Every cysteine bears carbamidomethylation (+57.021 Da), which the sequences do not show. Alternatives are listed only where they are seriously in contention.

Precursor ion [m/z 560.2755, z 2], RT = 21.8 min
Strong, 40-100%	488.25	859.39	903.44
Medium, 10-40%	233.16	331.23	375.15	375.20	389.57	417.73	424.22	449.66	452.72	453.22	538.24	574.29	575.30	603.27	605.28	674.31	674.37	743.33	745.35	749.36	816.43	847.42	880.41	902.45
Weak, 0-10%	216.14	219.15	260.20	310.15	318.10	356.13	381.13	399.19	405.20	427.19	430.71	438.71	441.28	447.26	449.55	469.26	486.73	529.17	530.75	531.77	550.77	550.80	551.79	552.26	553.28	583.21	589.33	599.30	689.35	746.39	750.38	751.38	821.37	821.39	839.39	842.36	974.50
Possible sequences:
#1 FINAADPTDR - 99%
Elemental formula: C48H74N14O17 | Theoretical neutral mass: 1118.5356 Da | Explained intensity: 33% | Backbone bonds with an ion: 5 of 9 | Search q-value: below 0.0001 | Source protein: histidine kinase (CCNA_01777, A0A0H3C7D7) | Position in protein: 71-80 | Observed mass: 1118.536 Da | Residues whose order the peaks leave open: F1-I2, P7-R10
Ions assigned: 859.39 = y8 | 488.25 = y4 | 674.31 = y6 | 603.27 = y5 | 233.16 = a2 | 745.35 = y7 | 842.36 = y8-NH3

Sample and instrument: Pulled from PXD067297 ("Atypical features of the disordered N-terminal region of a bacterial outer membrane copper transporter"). Source species: Caulobacter vibrioides NA1000. The sample: strain: NA1000; medium: PYE. Protease used: trypsin. The instrument used was timsTOF Pro.